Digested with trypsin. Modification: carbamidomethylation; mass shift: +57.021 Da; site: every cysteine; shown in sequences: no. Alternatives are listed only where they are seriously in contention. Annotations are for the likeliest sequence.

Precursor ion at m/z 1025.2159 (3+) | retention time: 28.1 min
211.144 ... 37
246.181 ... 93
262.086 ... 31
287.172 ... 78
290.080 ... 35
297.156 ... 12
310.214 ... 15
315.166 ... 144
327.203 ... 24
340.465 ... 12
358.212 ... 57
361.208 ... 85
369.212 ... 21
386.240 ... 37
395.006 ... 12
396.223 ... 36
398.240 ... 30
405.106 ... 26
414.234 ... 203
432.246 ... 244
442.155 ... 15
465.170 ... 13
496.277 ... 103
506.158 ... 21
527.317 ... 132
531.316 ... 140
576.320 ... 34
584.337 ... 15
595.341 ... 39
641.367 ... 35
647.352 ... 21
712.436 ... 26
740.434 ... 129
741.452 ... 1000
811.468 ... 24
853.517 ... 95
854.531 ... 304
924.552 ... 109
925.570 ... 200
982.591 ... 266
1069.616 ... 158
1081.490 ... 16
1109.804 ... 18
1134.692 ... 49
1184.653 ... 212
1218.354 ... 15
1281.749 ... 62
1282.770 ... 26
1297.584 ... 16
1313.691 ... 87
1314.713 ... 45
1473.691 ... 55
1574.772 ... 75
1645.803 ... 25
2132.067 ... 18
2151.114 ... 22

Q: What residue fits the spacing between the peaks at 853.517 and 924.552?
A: Spacing 71.035 -> alanine (A), residue mass 71.037.

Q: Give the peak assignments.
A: 246.181 y2 +VK | 361.208 y3 +D | 432.246 y4 +A | 531.316 y5 +V | 741.452 y7 +PI | 854.531 y8 +L | 925.570 y9 +A | 982.591 y10 +G | 1069.616 y11 +S | 1184.653 y12 +D | 1313.691 y13 +E | 1574.772 y15 +TC | 1645.803 y16 +A | 315.166 b4 | 414.234 b5 +V | 527.317 b6 +I | 584.337 b7 +G | 641.367 b8 +G | 740.434 b9 +V | 853.517 b10 +I | 924.552 b11 +A | 1134.692 b13 +PI | 1281.749 b14 +F | 2132.067 y20-18 | 297.156 b4-18 | 396.223 b5-18 | 287.172 a4 | 386.240 a5 | 712.436 a9 | 211.144 int. PI | 262.086 int. TC | 290.080 int. CE | 310.214 int. PIV | 327.203 int. GGIV | 358.212 int. PIF | 405.106 int. CED | 496.277 int. PIVAD | 506.158 int. TCED | 576.320 int. PIFFA | 595.341 int. PIVADV | 1282.770 b14+i | 1314.713 y13+i

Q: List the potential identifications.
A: SGGIVIGGVIAPIFFATCEDSGALPIVADVK
P(correct): 99%

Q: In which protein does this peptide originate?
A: Aconitate hydratase B (acnB, P56418, Helicobacter pylori), residues 262 to 292.

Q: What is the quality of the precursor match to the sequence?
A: The m/z should be 1025.2141 in theory, so the error is +1.7 ppm.

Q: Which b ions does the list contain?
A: b4, b5, b6, b7, b8, b9, b10, b11, b13 and b14.